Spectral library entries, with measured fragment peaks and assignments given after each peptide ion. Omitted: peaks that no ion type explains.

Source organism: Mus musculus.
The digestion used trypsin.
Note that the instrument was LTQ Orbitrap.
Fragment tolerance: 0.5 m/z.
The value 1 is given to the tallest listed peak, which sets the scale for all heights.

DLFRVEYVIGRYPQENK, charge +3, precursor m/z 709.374
261.19: 0.061 = y2+
552.83: 0.029 = y9++
615.31: 0.060 = y5+
671.49: 0.671 = y16+++
674.69: 0.122 = b11++ or y11-H2O++
684.29: 0.094 = y11++
742.42: 0.028 = b6-H2O+
756.73: 0.141 = b12++
760.43: 0.115 = b6+
761.49: 0.044 = b6+ isotope
778.50: 0.039 = y6+
869.35: 0.288 = b14++
923.37: 0.113 = b7+
933.80: 1.000 = b15++
990.86: 0.458 = b16++
1022.54: 0.118 = b8+
1023.57: 0.093 = b8+ isotope
1104.72: 0.043 = y9+
Confidence in the match: 0.99

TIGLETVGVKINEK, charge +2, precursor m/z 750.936
503.51: 0.187 = y4+
631.50: 0.400 = y5+
643.94: 0.817 = y12++
730.55: 0.256 = y6+
742.19: 1.000 = prec-H2O++
787.56: 0.666 = y7+
788.53: 0.348 = y7+ isotope
886.63: 0.194 = y8+
1111.65: 0.184 = b11+
1116.74: 0.517 = y10+
1286.75: 0.217 = y12+
Confidence in the match: 0.99

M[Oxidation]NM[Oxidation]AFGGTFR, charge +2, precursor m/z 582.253
262.08: 0.076 = b2+
322.21: 0.114 = y2+
392.28: 0.083 = b3-NH3+
409.15: 0.190 = b3+
423.32: 0.101 = y3+
451.97: 0.078 = y8++
480.23: 0.368 = b4+ or y4+
537.33: 1.000 = y5+
538.44: 0.226 = y5+ isotope
573.17: 0.672 = prec-H2O++
610.20: 0.089 = b5-NH3+
627.19: 0.209 = b5+
628.21: 0.055 = b5+ isotope
684.42: 0.551 = y6+
685.43: 0.150 = y6+ isotope
755.46: 0.557 = y7+
756.48: 0.159 = y7+ isotope
824.32: 0.077 = b8-H2O+
902.55: 0.256 = y8+
903.47: 0.113 = y8+ isotope
1016.49: 0.055 = y9+
Confidence in the match: 0.99